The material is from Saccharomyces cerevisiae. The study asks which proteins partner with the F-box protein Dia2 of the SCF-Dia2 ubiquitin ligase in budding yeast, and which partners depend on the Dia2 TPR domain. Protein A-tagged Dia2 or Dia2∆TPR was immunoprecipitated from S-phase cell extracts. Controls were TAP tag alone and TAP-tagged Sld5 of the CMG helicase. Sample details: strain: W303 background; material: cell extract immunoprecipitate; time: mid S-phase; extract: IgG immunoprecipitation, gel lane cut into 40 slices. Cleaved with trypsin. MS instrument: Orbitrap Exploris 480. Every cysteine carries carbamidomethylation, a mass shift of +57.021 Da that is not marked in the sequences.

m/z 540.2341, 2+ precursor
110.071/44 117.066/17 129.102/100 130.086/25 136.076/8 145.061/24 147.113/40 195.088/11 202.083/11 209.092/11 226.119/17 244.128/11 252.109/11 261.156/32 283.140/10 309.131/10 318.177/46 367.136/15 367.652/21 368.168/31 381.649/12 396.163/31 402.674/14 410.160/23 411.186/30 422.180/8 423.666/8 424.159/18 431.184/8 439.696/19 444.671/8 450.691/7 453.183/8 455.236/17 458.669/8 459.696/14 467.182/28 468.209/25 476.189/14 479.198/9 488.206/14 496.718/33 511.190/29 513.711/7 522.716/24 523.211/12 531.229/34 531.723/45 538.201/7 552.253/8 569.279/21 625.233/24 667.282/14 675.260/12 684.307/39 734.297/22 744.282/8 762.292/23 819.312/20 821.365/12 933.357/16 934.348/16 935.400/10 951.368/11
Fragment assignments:
ion	m/z
y1 +K	147.11
y2 +N	261.16
y3 +G	318.18
y4 +H	455.24
y5 +N	569.28
y6 +D	684.31
y7 +H	821.37
y7^2	411.19
y8^2 +G	439.70
y9 +G	935.40
y9^2	468.21
y10^2 +G	496.72
b2 +SG	145.06
b3 +G	202.08
b5 +GH	396.16
b6 +D	511.19
b7 +N	625.23
b8 +H	762.29
b8^2	381.65
b9 +G	819.31
b9^2	410.16
b10 +N	933.36
b10^2	467.18
y1-H2O	129.10
y1-NH3	130.09
y2-NH3	244.13
y5-NH3	552.25
y6-NH3	667.28
y7-NH3^2	402.67
y8-NH3^2	431.18
y9-NH3^2	459.70
y10-NH3^2	488.21
b8-H2O	744.28
b10-NH3^2	458.67
a2	117.07
a5	368.17
a8	734.30
precursor-H2O^2	531.23
precursor-NH3^2	531.72
int(GH)	195.09
int(NH)	252.11
int(NHG)	309.13
int(HDN)	367.14
int(GHDN)	424.16
immonium H	110.07
Interpretation: SGGGHDNHGNK
Match confidence: 0.99
Calculated monoisotopic mass: 1078.4540 Da | Precursor mass error: -0.4 ppm | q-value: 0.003 | Species: Saccharomyces cerevisiae | Peptide ends: one end was not made by the enzyme | Residues the ladder does not order: none